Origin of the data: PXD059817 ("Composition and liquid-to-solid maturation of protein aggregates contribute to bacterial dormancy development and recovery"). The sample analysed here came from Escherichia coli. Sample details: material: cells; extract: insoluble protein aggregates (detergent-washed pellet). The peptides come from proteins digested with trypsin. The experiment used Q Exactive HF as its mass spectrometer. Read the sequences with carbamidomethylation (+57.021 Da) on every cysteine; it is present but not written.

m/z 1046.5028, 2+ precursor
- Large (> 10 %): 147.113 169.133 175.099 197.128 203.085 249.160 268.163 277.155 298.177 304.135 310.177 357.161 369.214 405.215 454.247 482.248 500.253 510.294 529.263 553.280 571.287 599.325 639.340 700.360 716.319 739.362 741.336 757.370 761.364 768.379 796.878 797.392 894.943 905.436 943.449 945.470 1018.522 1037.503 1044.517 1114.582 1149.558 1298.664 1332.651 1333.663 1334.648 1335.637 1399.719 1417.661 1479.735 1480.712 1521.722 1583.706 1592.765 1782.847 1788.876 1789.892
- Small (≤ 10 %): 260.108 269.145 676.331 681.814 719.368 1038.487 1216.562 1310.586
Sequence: AMTPVAWWMLHEETVYK, very strong
Bond coverage: 13 of 16; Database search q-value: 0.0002; Taxon: Escherichia coli
Labelled peaks: 147.11 -> y1 +K, 310.18 -> y2 +Y, 510.29 -> y4 +TV, 639.34 -> y5 +E, 768.38 -> y6 +E, 905.44 -> y7 +H, 1018.52 -> y8 +L, 1149.56 -> y9 +M, 1335.64 -> y10 +W, 1521.72 -> y11 +W, 761.36 -> y11++, 1592.77 -> y12 +A, 796.88 -> y12++, 1788.88 -> y14 +PV, 894.94 -> y14++, 945.47 -> y15++ +T, 203.09 -> b2 +AM, 304.14 -> b3 +T, 500.25 -> b5 +PV, 571.29 -> b6 +A, 757.37 -> b7 +W, 943.45 -> b8 +W, 1782.85 -> b15, 482.25 -> b5-H2O, 553.28 -> b6-H2O, 739.36 -> b7-H2O, 1037.50 -> prec-H2O++, 169.13 -> int PV-CO, 197.13 -> int PV, 298.18 -> int TPV, 369.21 -> int TPVA, 454.25 -> int PVAW, 1789.89 -> y14 iso1